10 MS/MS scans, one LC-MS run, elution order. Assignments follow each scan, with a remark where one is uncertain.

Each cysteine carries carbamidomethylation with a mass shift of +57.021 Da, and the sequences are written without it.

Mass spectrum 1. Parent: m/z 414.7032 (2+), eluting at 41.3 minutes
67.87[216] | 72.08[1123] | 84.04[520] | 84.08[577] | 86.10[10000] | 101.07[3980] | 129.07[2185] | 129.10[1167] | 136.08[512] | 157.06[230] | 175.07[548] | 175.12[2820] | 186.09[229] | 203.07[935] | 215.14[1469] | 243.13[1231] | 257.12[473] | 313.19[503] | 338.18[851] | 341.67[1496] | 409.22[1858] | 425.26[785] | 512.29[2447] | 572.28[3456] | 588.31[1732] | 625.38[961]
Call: AGQYAYR 99%
Assignments: 84.04 (imm Q-NH3), 101.07 (a2), 129.07 (b2), 136.08 (imm Y), 175.12 (y1), 257.12 (b3), 338.18 (y2), 409.22 (y3), 572.28 (y4)

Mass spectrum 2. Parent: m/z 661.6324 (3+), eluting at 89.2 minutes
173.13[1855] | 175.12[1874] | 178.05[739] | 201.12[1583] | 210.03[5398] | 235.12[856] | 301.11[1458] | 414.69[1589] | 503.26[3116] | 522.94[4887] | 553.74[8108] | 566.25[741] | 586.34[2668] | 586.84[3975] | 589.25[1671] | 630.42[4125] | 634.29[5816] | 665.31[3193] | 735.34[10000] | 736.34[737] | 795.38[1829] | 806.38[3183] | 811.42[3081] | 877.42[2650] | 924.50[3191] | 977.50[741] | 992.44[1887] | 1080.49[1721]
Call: GYHAHVYYDAATMEQAR 99%
Assignments: 175.12 (y1), 414.69 (b7²⁺), 503.26 (y4), 553.74 (b9²⁺), 566.25 (b5), 589.25 (b10²⁺), 634.29 (y5), 665.31 (b6), 735.34 (y6), 806.38 (y7), 877.42 (y8), 992.44 (y9)

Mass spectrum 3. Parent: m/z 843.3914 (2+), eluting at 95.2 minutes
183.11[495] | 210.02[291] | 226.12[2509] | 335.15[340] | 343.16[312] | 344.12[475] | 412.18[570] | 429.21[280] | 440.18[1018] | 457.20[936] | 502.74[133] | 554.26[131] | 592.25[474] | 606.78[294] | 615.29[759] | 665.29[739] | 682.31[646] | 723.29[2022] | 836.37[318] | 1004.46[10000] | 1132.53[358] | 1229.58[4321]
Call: IGGDNPQPAIMQECR 99%
Assignments: 226.12 (PQ internal), 335.15 (y2), 343.16 (b4), 344.12 (GGDN internal), 429.21 (a5), 440.18 (b5-NH3), 457.20 (b5), 502.74 (y8²⁺), 554.26 (b6), 592.25 (y4), 606.78 (y10-NH3²⁺), 615.29 (y10²⁺), 665.29 (b7-NH3), 682.31 (b7), 723.29 (y5), 836.37 (y6), 1004.46 (y8), 1132.53 (y9), 1229.58 (y10)

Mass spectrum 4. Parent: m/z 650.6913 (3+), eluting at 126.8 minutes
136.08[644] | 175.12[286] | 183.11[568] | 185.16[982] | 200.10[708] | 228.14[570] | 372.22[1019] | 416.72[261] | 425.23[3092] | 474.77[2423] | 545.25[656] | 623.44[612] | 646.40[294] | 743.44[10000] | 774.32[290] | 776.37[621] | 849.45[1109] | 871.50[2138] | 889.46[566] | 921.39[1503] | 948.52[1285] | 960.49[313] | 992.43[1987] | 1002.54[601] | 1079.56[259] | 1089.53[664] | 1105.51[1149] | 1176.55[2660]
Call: KVHNELQVMQPSSILAR 65% or KVHNEIQVMQPSSILAR 20%
I/L variants: identical fragment masses.
Assignments (first sequence): 175.12 (y1), 372.22 (y7²⁺), 416.72 (b7-NH3²⁺), 425.23 (b7²⁺), 474.77 (b8²⁺), 743.44 (y7), 849.45 (b7), 871.50 (y8), 948.52 (b8), 1002.54 (y9), 1079.56 (b9)
Probably mixed in: INDSTQIALAFNDHCTK/3 at m/z 649.98, with 228.14 (b2), 774.32 (y6), 921.39 (y7), 992.43 (y8), 1105.51 (y9), 1176.55 (y10)

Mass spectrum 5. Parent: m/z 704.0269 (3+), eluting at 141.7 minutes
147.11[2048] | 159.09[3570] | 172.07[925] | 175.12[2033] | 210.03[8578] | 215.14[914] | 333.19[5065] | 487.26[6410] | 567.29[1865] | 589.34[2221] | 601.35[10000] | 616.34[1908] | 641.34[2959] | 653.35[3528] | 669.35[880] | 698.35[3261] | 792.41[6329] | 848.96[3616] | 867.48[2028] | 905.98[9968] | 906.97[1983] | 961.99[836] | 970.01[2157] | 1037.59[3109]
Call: GNQNLFVRKDEIEYAWK 99%
Assignments: 147.11 (y1), 159.09 (imm W), 172.07 (b2), 333.19 (y2), 567.29 (y4), 669.35 (y10²⁺), 698.35 (parent-NH3³⁺), 792.41 (y12²⁺), 848.96 (y13²⁺), 905.98 (y14²⁺), 970.01 (y15²⁺)

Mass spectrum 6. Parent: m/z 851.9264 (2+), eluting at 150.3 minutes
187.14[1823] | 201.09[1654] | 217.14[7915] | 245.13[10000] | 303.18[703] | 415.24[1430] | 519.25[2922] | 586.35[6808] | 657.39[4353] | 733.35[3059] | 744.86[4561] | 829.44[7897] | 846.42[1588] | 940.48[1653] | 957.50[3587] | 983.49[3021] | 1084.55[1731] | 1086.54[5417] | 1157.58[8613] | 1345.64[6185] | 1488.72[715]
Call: MLLGMAEQGDAPASLAK 99%
Assignments: 201.09 (AE internal), 217.14 (a2), 245.13 (b2), 415.24 (b4), 586.35 (y6), 657.39 (y7), 829.44 (y9), 940.48 (y10-NH3), 957.50 (y10), 1086.54 (y11), 1157.58 (y12), 1345.64 (y14)

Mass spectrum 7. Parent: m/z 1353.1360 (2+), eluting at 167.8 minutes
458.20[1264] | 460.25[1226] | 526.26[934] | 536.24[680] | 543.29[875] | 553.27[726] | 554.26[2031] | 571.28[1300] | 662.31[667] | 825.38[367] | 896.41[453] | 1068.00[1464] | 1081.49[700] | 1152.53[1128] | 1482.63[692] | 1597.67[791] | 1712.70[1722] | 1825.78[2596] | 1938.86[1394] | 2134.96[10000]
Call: ASNQGIPVILDDQSDAGQAYSDAVDR 99%
Assignments: 458.20 (b5), 460.25 (y4), 543.29 (a6), 553.27 (b6-H2O), 554.26 (b6-NH3), 571.28 (b6), 662.31 (y6), 825.38 (y7), 896.41 (y8), 1068.00 (y20²⁺), 1081.49 (y10), 1152.53 (y11), 1482.63 (y14), 1597.67 (y15), 1712.70 (y16), 1825.78 (y17), 1938.86 (y18), 2134.96 (y20)

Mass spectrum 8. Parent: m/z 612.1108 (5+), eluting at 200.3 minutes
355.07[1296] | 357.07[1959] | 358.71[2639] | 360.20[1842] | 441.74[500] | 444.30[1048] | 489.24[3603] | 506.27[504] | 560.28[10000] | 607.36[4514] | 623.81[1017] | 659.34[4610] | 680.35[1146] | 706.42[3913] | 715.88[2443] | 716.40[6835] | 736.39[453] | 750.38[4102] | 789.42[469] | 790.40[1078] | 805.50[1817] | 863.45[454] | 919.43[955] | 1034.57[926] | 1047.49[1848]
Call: SGTLPTHQIVGMGEAFAIAKQEMVAENAR 90%
Assignments: 360.20 (y3), 489.24 (y4), 560.28 (y5), 623.81 (y11²⁺), 659.34 (y6), 680.35 (y12²⁺), 715.88 (y13²⁺), 789.42 (y14²⁺), 790.40 (y7), 919.43 (y8), 1034.57 (b10), 1047.49 (y9)

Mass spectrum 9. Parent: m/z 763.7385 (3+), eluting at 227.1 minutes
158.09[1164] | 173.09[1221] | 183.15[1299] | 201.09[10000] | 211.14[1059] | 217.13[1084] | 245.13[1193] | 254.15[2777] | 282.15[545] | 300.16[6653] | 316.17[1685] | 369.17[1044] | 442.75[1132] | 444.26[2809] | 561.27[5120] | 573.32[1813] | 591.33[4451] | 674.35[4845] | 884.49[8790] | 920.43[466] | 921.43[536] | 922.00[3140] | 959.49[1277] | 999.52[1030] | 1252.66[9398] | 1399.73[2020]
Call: EAVFPFAKFPGVDPILGPEMK 90%
Assignments: 173.09 (a2), 183.15 (PI-CO internal), 201.09 (b2), 211.14 (PI internal), 217.13 (FP-CO internal), 245.13 (FP internal), 254.15 (PGV internal), 282.15 (b3-H2O), 300.16 (b3), 316.17 (PFA internal), 369.17 (PGVD internal), 442.75 (y8²⁺), 444.26 (PFAK internal), 561.27 (y5), 591.33 (PFAKF internal), 674.35 (y6), 884.49 (y8), 922.00 (y17²⁺), 999.52 (y9), 1252.66 (y12), 1399.73 (y13)

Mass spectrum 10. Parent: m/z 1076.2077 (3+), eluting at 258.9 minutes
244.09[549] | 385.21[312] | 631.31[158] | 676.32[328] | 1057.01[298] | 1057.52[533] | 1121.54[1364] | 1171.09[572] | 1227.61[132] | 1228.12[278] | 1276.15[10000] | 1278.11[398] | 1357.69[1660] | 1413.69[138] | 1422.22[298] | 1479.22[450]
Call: VGIDQYPLVEYLAGQLMLSDDDRFEALR 90%
Assignments: 244.09 (DQ internal), 385.21 (b4), 676.32 (b6), 1057.01 (y18²⁺), 1057.52 (y18²⁺+i), 1121.54 (y19²⁺), 1171.09 (y20²⁺), 1227.61 (y21²⁺), 1276.15 (y22²⁺), 1357.69 (y23²⁺), 1479.22 (y25²⁺)

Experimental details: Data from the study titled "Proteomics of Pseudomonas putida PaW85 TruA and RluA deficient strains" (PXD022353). Sample origin: Pseudomonas putida KT2440. Sample conditions: strain: PaW85 (KT2440 isogenic); material: whole cells; genotype: rluA deletion; medium: M9 glucose + casamino acids; time: mid-log phase. Proteins were subjected to digestion with trypsin. Spectrometer: LTQ Orbitrap XL.